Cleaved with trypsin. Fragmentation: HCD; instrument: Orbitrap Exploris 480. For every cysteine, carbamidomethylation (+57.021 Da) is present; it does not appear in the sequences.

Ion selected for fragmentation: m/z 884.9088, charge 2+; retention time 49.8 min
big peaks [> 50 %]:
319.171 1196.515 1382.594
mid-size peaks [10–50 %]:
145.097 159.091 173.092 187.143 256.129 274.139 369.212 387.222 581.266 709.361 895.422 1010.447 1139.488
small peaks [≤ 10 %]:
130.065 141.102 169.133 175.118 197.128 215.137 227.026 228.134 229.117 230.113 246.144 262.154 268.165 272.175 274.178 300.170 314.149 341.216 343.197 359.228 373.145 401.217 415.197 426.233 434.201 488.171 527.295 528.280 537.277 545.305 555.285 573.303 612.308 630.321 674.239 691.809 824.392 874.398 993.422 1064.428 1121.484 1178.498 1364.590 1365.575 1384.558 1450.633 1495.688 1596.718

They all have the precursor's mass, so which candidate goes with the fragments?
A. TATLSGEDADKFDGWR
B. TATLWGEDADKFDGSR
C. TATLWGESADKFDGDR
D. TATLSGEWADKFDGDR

It is B, TATLWGEDADKFDGSR. Count of matched b and y ions: 8 for A, 22 for B, 13 for C and 8 for D.

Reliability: 99%
Peak identities:
ion	m/z
y1	175.118
y2	262.154
y3	319.171
y4	434.201
y5	581.266
y6	709.361
y7	824.392
y8	895.422
y9	1010.447
y10	1139.488
y11	1196.515
y12	1382.594
y12^2	691.809
y13	1495.688
y14	1596.718
b2	173.092
b3	274.139
b4	387.222
b5	573.303
b6	630.321
b8	874.398
b13	1450.633
y9-NH3	993.422
y10-H2O	1121.484
y11-H2O	1178.498
y12-H2O	1364.590
y12-NH3	1365.575
b3-H2O	256.129
b4-H2O	369.212
b5-H2O	555.285
b6-H2O	612.308
a2	145.097
a3	246.144
a4	359.228
a5	545.305
int. TL-CO	187.143
int. TL-H2O	197.128
int. TL	215.137
int. LW-CO	272.175
int. LW	300.170
int. TLW	401.217
imm W	159.091